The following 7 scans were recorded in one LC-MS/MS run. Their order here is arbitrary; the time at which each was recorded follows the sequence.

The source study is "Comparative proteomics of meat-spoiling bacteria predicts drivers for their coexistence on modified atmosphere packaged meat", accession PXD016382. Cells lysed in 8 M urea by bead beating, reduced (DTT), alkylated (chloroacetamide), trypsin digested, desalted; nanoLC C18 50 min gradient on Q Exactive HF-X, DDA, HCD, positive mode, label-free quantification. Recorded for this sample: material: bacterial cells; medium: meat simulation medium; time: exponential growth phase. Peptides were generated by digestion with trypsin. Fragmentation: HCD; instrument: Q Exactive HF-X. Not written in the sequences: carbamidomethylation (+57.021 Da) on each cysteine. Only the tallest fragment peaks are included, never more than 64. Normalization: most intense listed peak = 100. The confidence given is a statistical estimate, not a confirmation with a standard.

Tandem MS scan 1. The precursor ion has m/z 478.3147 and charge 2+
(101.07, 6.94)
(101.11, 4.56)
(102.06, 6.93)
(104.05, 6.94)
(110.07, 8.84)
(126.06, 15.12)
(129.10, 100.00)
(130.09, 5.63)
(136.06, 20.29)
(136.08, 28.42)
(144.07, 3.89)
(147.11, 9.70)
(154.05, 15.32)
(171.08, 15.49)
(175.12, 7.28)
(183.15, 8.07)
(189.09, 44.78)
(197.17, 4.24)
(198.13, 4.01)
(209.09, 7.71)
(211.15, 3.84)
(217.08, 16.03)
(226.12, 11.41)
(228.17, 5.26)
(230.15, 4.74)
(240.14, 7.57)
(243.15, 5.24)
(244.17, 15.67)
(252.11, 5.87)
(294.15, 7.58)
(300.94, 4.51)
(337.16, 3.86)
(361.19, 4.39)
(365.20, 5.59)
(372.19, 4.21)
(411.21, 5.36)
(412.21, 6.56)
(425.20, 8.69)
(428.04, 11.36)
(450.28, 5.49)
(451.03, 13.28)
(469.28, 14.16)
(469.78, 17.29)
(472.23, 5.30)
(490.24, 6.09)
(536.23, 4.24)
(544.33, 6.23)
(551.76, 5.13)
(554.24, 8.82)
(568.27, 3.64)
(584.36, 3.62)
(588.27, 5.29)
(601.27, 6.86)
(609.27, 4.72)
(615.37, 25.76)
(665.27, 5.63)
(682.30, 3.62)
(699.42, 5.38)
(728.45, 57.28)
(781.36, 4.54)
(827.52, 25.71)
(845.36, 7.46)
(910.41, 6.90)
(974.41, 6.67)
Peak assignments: 175.12 [y1] | 544.33 [y4] | 615.37 [y5] | 728.45 [y6] | 827.52 [y7] | 228.17 [b2] | 211.15 [b2-NH3] | 101.11 [a1] | 101.07 [Imm-Q]
Plausible peptides:
1. KVIAQQIR	0.99
Likely interfering peptide: SENKEYQEMM(ox)K, 3+, precursor 478.21. Ions: 147.11 [y1] | 217.08 [b2] | 294.15 [y2] | 425.20 [y3] | 554.24 [y4] | 588.27 [b5] | 682.30 [y5] | 974.41 [y7]
Elution time: 26.3 minutes

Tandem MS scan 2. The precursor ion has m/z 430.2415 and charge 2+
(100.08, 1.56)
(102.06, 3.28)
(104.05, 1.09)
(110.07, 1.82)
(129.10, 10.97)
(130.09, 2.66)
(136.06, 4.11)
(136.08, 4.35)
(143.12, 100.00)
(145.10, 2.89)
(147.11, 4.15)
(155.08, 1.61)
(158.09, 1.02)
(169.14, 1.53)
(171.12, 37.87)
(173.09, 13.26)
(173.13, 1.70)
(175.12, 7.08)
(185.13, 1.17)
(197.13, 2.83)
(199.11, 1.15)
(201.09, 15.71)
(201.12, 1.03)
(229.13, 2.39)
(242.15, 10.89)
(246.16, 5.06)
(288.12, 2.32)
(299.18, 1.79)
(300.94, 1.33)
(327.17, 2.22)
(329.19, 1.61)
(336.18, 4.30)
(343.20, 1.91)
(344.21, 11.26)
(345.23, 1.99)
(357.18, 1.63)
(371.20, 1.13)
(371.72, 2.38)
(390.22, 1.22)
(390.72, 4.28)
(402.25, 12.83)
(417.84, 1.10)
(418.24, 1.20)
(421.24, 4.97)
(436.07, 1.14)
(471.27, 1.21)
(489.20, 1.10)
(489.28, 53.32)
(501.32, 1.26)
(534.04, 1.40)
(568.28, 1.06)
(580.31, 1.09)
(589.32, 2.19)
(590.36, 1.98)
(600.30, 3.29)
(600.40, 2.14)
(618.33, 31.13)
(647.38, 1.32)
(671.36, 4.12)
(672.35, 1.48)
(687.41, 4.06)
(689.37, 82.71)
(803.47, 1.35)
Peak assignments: 175.12 [y1] | 246.16 [y2] | 345.23 [y3] | 402.25 [y4] | 489.28 [y5] | 618.33 [y6] | 689.37 [y7] | 171.12 [b2] | 242.15 [b3] | 371.20 [b4] | 158.09 [y1-NH3] | 229.13 [y2-NH3] | 471.27 [y5-H2O] | 671.36 [y7-H2O] | 336.18 [y7-H2O++] | 143.12 [a2] | 343.20 [a4] | 421.24 [parent-H2O++] | 173.09 [AE-CO internal] | 185.13 [IA internal] | 201.09 [AE internal] | 288.12 [AES internal] | 102.06 [Imm-E]
Plausible peptides:
1. GIAESGVAR	0.99
Elution time: 27.6 minutes

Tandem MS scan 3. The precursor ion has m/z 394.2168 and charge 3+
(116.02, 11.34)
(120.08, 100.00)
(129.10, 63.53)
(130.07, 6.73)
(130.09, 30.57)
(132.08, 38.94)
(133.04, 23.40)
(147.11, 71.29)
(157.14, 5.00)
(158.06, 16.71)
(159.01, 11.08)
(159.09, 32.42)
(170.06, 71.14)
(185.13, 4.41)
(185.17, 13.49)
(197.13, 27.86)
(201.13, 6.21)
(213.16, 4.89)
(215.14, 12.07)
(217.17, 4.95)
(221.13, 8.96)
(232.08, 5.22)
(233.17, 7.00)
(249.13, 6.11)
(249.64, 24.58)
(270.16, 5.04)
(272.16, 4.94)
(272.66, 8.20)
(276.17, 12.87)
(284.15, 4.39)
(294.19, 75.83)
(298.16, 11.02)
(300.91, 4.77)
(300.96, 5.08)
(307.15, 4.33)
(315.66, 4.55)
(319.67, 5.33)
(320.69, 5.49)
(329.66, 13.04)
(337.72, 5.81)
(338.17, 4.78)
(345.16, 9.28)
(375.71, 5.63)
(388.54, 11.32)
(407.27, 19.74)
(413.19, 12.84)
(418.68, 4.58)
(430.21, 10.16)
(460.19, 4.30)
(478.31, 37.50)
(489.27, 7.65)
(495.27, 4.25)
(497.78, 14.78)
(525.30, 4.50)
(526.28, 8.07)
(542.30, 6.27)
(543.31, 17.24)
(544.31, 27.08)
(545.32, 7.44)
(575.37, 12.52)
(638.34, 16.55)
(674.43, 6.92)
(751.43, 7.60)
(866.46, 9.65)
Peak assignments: 147.11 [y1] | 294.19 [y2] | 407.27 [y3] | 478.31 [y4] | 638.34 [y5] | 319.67 [y5++] | 751.43 [y6] | 866.46 [y7] | 497.78 [y8++] | 430.21 [b3] | 272.16 [b4++] | 129.10 [y1-H2O] | 130.09 [y1-NH3] | 276.17 [y2-H2O] | 489.27 [y8-NH3++] | 298.16 [b2-NH3] | 413.19 [b3-NH3] | 526.28 [b4-NH3] | 388.54 [parent-NH3+++] | 157.14 [AI-CO internal] | 185.13 [AI internal] | 232.08 [CA internal] | 345.16 [ICA internal] | 460.19 [DICA internal] | 120.08 [Imm-F] | 133.04 [Imm-C(cam)] | 159.09 [Imm-W]
Plausible peptides:
1. WKDICAIFK	0.99
Elution time: 49.8 minutes

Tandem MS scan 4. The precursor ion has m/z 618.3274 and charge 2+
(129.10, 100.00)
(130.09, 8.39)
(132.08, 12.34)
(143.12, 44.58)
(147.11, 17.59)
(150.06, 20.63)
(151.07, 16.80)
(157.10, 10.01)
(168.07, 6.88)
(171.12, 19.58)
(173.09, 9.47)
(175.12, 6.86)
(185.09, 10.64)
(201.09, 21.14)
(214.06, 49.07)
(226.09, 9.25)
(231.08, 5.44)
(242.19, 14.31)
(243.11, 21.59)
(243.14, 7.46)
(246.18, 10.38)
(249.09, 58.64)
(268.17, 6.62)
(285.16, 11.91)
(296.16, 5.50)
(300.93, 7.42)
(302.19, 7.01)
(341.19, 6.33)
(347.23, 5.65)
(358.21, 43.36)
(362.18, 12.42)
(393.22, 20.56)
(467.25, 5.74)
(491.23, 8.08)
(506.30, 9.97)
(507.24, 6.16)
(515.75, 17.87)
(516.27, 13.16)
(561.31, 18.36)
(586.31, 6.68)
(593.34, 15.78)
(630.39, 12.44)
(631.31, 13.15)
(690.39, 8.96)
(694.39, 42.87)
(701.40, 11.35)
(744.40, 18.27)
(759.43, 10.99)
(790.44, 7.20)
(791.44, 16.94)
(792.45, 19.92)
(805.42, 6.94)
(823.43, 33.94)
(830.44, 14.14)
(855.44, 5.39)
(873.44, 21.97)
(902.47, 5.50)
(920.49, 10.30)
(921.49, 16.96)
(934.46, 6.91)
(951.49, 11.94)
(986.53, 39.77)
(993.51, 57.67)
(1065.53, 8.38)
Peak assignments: 147.11 [y1] | 246.18 [y2] | 393.22 [y3] | 506.30 [y4] | 593.34 [y5] | 694.39 [y6] | 823.43 [y7] | 951.49 [y8] | 1065.53 [y9] | 171.12 [b2] | 285.16 [b3] | 129.10 [y1-H2O] | 130.09 [y1-NH3] | 630.39 [y6-CH4SO] | 759.43 [y7-CH4SO] | 805.42 [y7-H2O] | 934.46 [y8-NH3] | 467.25 [y8-H2O++] | 143.12 [a2]
Plausible peptides:
1. GLNQETSIM(ox)VK	0.99
Likely interfering peptide: TM(ox)IELDGTPNK, 2+, precursor 617.81. Ions: 249.09 [b2] | 358.21 [y3] | 362.18 [b3] | 631.31 [y6] | 744.40 [y7] | 873.44 [y8] | 986.53 [y9]
Elution time: 36.8 minutes

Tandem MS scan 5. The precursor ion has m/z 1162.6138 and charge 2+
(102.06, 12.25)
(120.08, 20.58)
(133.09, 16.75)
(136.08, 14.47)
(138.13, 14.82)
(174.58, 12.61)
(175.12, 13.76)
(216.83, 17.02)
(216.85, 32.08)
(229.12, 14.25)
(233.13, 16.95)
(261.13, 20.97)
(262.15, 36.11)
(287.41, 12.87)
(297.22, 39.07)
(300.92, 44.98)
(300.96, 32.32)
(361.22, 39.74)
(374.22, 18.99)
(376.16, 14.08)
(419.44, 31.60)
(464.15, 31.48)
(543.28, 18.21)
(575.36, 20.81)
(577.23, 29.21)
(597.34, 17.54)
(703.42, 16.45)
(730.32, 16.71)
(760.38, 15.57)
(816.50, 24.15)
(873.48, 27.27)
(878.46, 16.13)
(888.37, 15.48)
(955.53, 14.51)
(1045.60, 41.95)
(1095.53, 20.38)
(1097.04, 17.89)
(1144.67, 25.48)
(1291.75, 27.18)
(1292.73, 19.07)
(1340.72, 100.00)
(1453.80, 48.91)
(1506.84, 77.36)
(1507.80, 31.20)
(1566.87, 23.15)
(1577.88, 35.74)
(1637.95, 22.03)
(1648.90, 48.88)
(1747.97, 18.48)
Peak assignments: 175.12 [y1] | 262.15 [y2] | 361.22 [y3] | 575.36 [y5] | 703.42 [y6] | 816.50 [y7] | 1045.60 [y9] | 1144.67 [y10] | 1291.75 [y11] | 1506.84 [y13] | 1577.88 [y14] | 1648.90 [y15] | 1747.97 [y16] | 464.15 [b4] | 577.23 [b5] | 730.32 [b7-NH3] | 888.37 [b9-NH3] | 233.13 [M(ox)I-CO internal] | 261.13 [M(ox)I internal] | 376.16 [DM(ox)I internal] | 120.08 [Imm-F]
Plausible peptides:
1. SNDM(ox)IVAASQFVTQLQTIVSR	0.99
Elution time: 66.5 minutes

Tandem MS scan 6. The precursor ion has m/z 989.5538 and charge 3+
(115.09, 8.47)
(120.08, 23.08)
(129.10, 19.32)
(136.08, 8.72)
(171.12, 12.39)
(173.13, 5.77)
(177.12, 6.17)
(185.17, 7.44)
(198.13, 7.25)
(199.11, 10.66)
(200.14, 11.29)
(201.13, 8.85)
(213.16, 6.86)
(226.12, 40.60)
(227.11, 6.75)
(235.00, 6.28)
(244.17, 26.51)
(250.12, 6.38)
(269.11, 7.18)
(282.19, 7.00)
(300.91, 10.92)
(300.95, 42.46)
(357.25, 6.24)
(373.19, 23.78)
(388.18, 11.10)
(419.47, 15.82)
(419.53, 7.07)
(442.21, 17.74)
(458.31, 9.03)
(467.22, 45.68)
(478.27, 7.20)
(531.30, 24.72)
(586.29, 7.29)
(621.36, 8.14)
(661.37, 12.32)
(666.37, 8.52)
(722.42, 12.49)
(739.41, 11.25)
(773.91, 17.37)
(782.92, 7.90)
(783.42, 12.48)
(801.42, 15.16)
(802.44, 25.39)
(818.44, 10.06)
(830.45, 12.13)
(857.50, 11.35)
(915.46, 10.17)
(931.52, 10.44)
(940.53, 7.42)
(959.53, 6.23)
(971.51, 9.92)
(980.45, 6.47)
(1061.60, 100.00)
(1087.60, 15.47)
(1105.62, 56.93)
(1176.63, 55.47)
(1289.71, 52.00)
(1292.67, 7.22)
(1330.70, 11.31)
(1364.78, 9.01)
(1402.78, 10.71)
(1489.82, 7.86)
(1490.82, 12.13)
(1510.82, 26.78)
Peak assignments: 244.17 [y2] | 357.25 [y3] | 458.31 [y4] | 621.36 [y5] | 722.42 [y6] | 1061.60 [y9] | 531.30 [y9++] | 1176.63 [y10] | 1289.71 [y11] | 1402.78 [y12] | 1489.82 [y13] | 931.52 [y16++] | 200.14 [b2] | 661.37 [b7] | 857.50 [b9] | 1105.62 [b11] | 739.41 [b14++] | 782.92 [b15++] | 129.10 [y1-H2O] | 177.12 [b4-NH3++] | 940.53 [b10-H2O] | 1087.60 [b11-H2O] | 773.91 [b15-H2O++] | 830.45 [b16-H2O++] | 171.12 [LG internal] | 173.13 [VT-CO internal] | 198.13 [PQ-CO internal] | 199.11 [PE-CO internal] | 201.13 [VT internal] | 226.12 [PQ internal] | 227.11 [PE internal] | 373.19 [FPQ internal] | 120.08 [Imm-F] | 136.08 [Imm-Y] | 783.42 [b15++ isotope] | 1490.82 [y13 isotope]
Plausible peptides:
1. AKLGFGSPVTFPQFSILDPELTYTLPK	0.99
Elution time: 66.3 minutes

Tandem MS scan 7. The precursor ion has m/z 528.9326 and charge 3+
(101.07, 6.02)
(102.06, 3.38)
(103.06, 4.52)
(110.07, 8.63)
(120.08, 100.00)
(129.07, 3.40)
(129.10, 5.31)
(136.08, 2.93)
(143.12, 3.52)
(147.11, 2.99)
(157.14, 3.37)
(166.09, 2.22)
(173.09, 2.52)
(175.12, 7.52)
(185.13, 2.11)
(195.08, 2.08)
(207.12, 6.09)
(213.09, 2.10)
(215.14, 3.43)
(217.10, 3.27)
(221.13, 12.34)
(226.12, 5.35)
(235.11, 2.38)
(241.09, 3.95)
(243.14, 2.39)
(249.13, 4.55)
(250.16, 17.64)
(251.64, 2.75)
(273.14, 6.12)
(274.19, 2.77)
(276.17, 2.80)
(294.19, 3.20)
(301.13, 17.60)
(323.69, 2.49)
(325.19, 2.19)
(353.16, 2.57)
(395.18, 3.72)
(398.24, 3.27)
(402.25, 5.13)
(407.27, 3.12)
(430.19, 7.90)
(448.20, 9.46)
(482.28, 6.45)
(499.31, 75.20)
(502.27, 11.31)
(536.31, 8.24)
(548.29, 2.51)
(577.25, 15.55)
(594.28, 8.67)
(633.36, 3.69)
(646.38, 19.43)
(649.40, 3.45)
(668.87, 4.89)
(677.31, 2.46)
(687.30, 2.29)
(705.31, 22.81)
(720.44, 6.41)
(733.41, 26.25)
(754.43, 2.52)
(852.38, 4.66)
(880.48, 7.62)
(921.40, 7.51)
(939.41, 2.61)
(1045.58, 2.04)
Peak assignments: 175.12 [y1] | 274.19 [y2] | 402.25 [y3] | 499.31 [y4] | 250.16 [y4++] | 646.38 [y5] | 323.69 [y5++] | 733.41 [y6] | 880.48 [y7] | 301.13 [b2] | 448.20 [b3] | 577.25 [b4] | 705.31 [b5] | 353.16 [b5++] | 852.38 [b6] | 939.41 [b7] | 482.28 [y4-NH3] | 430.19 [b3-H2O] | 687.30 [b5-H2O] | 921.40 [b7-H2O] | 273.14 [a2] | 207.12 [FS-CO internal] | 217.10 [FS-H2O internal] | 226.12 [PQ internal] | 235.11 [FS internal] | 325.19 [PQV internal] | 101.07 [Imm-Q] | 102.06 [Imm-E] | 110.07 [Imm-H] | 120.08 [Imm-F] | 136.08 [Imm-Y]
Plausible peptides:
1. HYFEQFSFPQVR	0.99
Elution time: 51.5 minutes